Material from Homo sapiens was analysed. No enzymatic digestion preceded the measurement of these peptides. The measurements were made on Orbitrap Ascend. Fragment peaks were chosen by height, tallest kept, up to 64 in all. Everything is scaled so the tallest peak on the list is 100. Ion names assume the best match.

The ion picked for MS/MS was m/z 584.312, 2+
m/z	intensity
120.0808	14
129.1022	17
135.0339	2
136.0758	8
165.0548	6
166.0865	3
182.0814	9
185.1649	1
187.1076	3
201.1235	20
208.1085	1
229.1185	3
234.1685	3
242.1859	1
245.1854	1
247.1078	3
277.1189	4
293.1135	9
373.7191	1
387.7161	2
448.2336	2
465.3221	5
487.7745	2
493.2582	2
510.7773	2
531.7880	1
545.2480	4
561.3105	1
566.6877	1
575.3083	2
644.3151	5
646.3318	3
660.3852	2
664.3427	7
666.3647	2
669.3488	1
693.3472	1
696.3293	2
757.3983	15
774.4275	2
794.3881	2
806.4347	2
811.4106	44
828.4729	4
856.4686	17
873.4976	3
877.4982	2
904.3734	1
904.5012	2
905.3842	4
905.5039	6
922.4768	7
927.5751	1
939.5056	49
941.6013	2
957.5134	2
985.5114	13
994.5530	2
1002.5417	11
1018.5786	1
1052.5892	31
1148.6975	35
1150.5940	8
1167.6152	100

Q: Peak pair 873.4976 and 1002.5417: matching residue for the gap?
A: A residue mass of 129.0426, that of glutamate (E), matches the observed gap of 129.0441.

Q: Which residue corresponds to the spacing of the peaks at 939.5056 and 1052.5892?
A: Observed difference: 113.0836. Matching residue: leucine or isoleucine (L/I). Residue mass: 113.0841.

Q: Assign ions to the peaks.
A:
imm F 120.0808
y1 166.0865
a2 201.1235
b2 229.1185
LK internal 242.1859
y2-H2O 277.1189
b8-NH3(2+) 493.2582
parent-H2O(2+) 575.3083
y5-H2O 646.3318
b5 660.3852
y5 664.3427
y6-NH3 794.3881
y6 811.4106
b7-NH3 856.4686
b7 873.4976
y7-NH3 922.4768
y7 939.5056
b8-NH3 985.5114
b8 1002.5417
y8 1052.5892
parent 1167.6152

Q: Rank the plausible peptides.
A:
  DLKFRVNEF | 0.85
  DLKFRNVEF | 0.10

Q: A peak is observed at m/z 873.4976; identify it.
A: What appears at m/z 873.4976 is b7, namely the first 7 residues (DLKFRVN), charge 1+.

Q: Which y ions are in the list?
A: y1, y5, y6, y7 and y8.

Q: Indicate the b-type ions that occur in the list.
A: b2, b5, b7 and b8.